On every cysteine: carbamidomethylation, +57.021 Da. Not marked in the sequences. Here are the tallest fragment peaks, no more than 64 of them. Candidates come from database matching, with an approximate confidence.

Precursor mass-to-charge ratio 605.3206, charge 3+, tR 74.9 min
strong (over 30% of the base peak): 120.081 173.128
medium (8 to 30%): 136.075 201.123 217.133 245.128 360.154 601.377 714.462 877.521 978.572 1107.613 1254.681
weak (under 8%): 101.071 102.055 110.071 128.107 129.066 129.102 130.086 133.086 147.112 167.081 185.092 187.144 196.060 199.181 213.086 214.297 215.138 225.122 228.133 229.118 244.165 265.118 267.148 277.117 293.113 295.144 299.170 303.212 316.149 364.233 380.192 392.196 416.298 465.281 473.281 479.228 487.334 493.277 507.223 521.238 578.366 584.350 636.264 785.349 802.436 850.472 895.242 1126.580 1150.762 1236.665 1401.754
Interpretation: SLDPFFETYINALRK
Match probability: 99%
Modifications: none | Monoisotopic mass: 1812.9410 Da | Precursor mass error: -0.6 ppm | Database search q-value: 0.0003 | Protein: Keratin, type II cytoskeletal 4 (Krt4, P07744) | Location: 192-206 | Precursor neutral mass: 1812.940 Da | Order not shown by the fragments: S1-L2
Peak identities:
102.06	imm. E
120.08	imm. F
129.10	y1-18
130.09	y1-17
136.08	imm. Y
147.11	y1
173.13	a2
185.09	int. DP-28
201.12	b2
213.09	int. DP
217.13	int. PF-28
228.13	int. IN
229.12	int. LD
245.13	int. PF
265.12	int. TY
267.15	int. FF-28
277.12	int. FE
295.14	int. FF
299.17	int. INA
303.21	y2
316.15	b3
360.15	int. DPF
392.20	int. PFF
416.30	y3
487.33	y4
507.22	int. DPFF
521.24	int. PFFE
584.35	y5-17
601.38	y5
714.46	y6
785.35	int. PFFETY
877.52	y7
978.57	y8
1107.61	y9
1236.67	y10-18
1254.68	y10
1401.75	y11

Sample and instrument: The sample derives from Mus musculus. Recorded for this sample: strain: Fh1-/- clone 1 cell line; material: cells; genotype: Fh1 knockout; time: 48 hours culture; extract: RIME immunoprecipitation, on-bead tryptic digest. The protease here was trypsin. Recorded with HCD fragmentation (instrument: Q Exactive HF).